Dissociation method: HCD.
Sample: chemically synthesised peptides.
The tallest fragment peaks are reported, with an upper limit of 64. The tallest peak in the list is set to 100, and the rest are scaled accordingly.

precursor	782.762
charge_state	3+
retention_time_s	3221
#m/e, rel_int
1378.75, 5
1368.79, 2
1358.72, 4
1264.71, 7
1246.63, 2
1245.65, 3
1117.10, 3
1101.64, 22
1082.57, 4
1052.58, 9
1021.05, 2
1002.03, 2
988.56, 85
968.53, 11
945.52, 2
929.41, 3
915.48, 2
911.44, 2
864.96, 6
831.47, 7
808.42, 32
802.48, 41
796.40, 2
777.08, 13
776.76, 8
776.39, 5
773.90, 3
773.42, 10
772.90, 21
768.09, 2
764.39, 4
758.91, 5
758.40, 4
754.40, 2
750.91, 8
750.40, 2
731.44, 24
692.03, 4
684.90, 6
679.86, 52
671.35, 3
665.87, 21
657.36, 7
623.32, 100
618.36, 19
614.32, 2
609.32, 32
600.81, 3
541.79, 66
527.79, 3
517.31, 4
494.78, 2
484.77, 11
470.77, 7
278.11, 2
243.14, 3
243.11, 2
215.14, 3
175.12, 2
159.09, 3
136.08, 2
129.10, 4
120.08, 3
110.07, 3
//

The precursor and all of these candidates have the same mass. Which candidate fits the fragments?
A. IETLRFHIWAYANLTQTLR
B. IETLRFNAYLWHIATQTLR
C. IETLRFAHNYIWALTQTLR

C, i.e. IETLRFAHNYIWALTQTLR. The matched b and y ions number 11 for A, 11 for B and 28 for C.

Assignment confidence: secure
Fragment assignments: immonium H 110.07, immonium F 120.08, immonium Y 136.08, immonium W 159.09, y1 175.12, a2 215.14, b2 243.14, NY internal 278.11, b8²⁺ 484.77, y8²⁺ 494.78, y4 517.31, b9²⁺ 541.79, b10-H2O²⁺ 614.32, y5 618.36, b10²⁺ 623.32, b11-NH3²⁺ 671.35, b11²⁺ 679.86, y6 731.44, y12²⁺ 758.40, y12²⁺ M+1 758.91, b12-NH3²⁺ 764.39, b12²⁺ 772.90, prec-H2O³⁺ 776.76, prec-NH3³⁺ 777.08, y7 802.48, b13²⁺ 808.42, b7 831.47, b14²⁺ 864.96, b15²⁺ 915.48, y15²⁺ 945.52, b8 968.53, y8 988.56, y17²⁺ 1052.58, b9 1082.57, y9 1101.64, y18²⁺ 1117.10, b10 1245.65, y10 1264.71, b11 1358.72, y11 1378.75